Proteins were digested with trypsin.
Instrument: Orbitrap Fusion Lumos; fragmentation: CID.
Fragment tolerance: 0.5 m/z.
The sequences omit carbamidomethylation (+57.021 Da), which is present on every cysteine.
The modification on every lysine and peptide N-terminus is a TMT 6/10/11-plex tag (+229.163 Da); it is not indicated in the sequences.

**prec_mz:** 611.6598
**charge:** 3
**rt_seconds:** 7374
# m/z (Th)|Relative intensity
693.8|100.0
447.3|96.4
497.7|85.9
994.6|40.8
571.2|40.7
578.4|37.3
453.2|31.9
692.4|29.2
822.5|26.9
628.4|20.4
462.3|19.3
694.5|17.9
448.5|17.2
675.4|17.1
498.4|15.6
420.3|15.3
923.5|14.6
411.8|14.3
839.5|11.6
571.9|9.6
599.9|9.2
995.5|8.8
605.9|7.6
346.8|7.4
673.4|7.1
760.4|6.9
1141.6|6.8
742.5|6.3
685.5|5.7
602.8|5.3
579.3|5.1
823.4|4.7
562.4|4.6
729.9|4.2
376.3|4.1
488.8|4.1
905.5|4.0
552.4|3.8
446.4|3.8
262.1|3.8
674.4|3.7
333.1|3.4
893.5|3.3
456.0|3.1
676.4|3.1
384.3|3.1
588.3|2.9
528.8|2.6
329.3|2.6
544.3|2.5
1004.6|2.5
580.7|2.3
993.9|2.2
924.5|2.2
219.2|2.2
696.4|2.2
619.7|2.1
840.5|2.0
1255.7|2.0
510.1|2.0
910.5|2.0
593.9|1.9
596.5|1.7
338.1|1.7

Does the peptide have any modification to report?
No modifications to list.

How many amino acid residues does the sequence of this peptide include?
Number of residues: 12.

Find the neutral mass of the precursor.
It is 1831.958 Da, since (m/z − 1.00728) × 3 gives that value.

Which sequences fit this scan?
NSLESYAFNMKA (confidence 0.99)

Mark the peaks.
y4^2 at 346.8, y5^2 at 420.3, y2 at 447.3, y2 13C at 448.5, b6-18^2 at 453.2, y6^2 at 456.0, b6^2 at 462.3, b7-18^2 at 488.8, b7^2 at 497.7, b3 at 544.3, b8-18^2 at 562.4, b8^2 at 571.2, y3 at 578.4, y3 13C at 579.3, b9^2 at 628.4, b4 at 673.4, b4 13C at 674.4, y4-17 at 675.4, y4-17 13C at 676.4, y4 at 692.4, b10^2 at 693.8, b5-18 at 742.5, b5 at 760.4, y5-17 at 822.5, y5-17 13C at 823.4, y5 at 839.5, y5 13C at 840.5, y6-17 at 893.5, b6-18 at 905.5, y6 at 910.5, b6 at 923.5, b6 13C at 924.5, b7 at 994.6, b7 13C at 995.5, b8 at 1141.6, b9 at 1255.7

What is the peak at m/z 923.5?
The ion b6 gives the peak at m/z 923.5; it corresponds to the first 6 residues (NSLESY), charge 1+.